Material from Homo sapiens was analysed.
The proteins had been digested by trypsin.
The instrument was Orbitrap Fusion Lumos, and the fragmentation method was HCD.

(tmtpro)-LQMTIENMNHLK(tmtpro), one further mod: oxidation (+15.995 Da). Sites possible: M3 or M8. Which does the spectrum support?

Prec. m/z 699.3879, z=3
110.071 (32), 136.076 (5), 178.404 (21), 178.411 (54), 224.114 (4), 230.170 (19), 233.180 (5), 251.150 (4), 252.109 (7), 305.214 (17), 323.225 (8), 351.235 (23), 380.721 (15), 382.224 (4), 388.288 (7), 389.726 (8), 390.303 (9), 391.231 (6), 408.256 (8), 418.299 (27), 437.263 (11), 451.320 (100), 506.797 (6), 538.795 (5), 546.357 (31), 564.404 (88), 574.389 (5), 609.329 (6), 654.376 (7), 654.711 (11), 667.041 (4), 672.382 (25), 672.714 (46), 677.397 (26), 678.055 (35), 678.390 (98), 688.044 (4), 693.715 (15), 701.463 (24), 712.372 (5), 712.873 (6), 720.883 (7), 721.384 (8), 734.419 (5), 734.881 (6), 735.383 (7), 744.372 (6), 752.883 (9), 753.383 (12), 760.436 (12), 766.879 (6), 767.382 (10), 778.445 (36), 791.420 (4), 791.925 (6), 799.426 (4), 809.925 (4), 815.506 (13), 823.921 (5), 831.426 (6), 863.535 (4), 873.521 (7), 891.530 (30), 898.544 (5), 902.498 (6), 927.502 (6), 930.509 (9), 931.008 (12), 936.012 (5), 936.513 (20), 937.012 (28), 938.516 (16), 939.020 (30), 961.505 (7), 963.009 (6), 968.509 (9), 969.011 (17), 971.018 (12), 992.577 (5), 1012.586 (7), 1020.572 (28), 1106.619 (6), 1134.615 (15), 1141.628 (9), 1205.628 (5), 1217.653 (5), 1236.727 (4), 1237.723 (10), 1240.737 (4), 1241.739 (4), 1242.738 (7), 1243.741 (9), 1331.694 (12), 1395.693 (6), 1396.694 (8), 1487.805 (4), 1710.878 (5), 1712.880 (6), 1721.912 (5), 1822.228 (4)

The modification is assigned to M8: (tmtpro)-LQMTIENM(ox)NHLK(tmtpro). Modification at M8 explains b_4 at 778.445, b_5 at 891.530 and b_6 at 1020.572; modification at M3 does not.

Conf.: 99%
Labelled peaks:
110.071 immonium H
305.214 whole tag
351.235 y_3++
390.303 a_1
408.256 y_4++
418.299 b_1
451.320 y_1
506.797 y_6-CH4SO++
538.795 y_6++
546.357 b_2
564.404 y_2
677.397 b_3
678.055 parent-CH4SO+++
693.715 parent-NH3+++
701.463 y_3
760.436 b_4-H2O
766.879 b_10++
767.382 b_10++ isotope
778.445 b_4
815.506 y_4
831.426 y_11-NH3++
863.535 a_5
873.521 b_5-H2O
891.530 b_5
898.544 y_5-CH4SO
992.577 a_6
1012.586 y_6-CH4SO
1020.572 b_6
1106.619 a_7
1134.615 b_7
1141.628 y_7-CH4SO
1205.628 y_7
1217.653 b_8-CH4SO
1331.694 b_9-CH4SO
1395.693 b_9
1396.694 b_9 isotope